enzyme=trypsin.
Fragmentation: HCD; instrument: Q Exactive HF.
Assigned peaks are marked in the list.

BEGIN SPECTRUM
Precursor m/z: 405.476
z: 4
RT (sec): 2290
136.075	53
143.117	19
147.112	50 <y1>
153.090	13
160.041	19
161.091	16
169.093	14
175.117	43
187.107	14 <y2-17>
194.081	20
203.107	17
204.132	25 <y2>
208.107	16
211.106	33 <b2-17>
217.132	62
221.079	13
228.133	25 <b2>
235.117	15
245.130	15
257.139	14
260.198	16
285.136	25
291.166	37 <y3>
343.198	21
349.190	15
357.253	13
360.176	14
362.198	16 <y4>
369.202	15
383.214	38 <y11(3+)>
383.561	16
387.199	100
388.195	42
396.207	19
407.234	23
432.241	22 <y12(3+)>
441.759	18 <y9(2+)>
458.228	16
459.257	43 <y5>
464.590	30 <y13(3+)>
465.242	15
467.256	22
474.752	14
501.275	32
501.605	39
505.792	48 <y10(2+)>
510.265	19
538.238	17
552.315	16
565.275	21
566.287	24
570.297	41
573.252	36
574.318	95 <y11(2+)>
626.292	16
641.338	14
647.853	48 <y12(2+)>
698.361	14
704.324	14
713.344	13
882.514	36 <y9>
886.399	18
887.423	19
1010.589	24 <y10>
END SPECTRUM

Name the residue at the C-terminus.
Lysine, symbol K.

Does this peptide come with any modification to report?
No, nothing to report.

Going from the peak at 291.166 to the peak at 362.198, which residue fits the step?
The match is alanine (A): gap 71.032, residue mass 71.037.

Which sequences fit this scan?
  VQPFHQGRPLPASGK (very high)

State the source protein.
Actin-like protein 8 (ACTL8, Q9H568), residues 157 to 171.

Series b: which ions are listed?
b2.

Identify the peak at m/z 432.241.
It is y12(3+) at m/z 432.241: the last 12 residues (FHQGRPLPASGK), charge 3+.

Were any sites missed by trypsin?
Missed sites: 0.